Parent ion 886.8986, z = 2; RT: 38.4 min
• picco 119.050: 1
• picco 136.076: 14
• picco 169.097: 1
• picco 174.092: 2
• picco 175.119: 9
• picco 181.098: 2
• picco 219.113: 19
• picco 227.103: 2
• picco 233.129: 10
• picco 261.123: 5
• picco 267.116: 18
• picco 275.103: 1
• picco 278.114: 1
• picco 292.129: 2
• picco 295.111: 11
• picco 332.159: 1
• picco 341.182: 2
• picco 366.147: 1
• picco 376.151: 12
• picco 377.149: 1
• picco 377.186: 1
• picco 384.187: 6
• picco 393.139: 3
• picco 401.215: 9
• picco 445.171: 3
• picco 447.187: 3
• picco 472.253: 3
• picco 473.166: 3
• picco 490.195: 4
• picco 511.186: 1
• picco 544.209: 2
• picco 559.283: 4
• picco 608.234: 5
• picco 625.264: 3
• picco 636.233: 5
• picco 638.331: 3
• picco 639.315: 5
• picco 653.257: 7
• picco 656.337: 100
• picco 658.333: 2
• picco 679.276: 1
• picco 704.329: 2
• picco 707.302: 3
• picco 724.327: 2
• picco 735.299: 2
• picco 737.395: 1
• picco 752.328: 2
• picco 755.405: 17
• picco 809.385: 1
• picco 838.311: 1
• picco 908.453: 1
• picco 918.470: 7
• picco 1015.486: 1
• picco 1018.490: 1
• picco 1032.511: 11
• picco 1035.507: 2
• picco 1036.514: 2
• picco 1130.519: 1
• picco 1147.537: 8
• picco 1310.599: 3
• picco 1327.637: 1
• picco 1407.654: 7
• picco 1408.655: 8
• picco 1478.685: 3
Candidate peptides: {"YMAPYDNYVPSAPER": "very strong, 99%"}
Formula: C80H113N19O25S
Calculated mass: 1771.7876 Da
Precursor error: -2.8 ppm
Share of listed intensity explained: 81%
Source protein: Platelet-derived growth factor receptor beta (PDGFRB, P09619)
Residues: 771-785
Organism: Homo sapiens
Measured neutral mass: 1771.783 Da
Residues the ladder does not order: Y1-M2, P13-E14
Assigned peaks:
136.076  immonium Y
169.097  int. AP
175.119  y1
227.103  int. PE
233.129  int. PY-CO
261.123  int. PY
267.116  a2
278.114  int. NY
295.111  b2
332.159  int. APY
366.147  b3
376.151  int. PYD
384.187  y3-NH3
393.139  int. YDN
401.215  y3
447.187  int. APYD
472.253  y4
490.195  int. PYDN
559.283  y5
638.331  y6-H2O
639.315  y6-NH3
653.257  int. PYDNY
656.337  y6
704.329  y12^2
737.395  y7-H2O
752.328  int. PYDNYV
755.405  y7
838.311  b7-NH3
918.470  y8
1015.486  y9-NH3
1032.511  y9
1130.519  y10-NH3
1147.537  y10
1310.599  y11
1407.654  y12
1408.655  y12 iso1
1478.685  y13

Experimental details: The sample comes from Homo sapiens. Peptides were fragmented with HCD.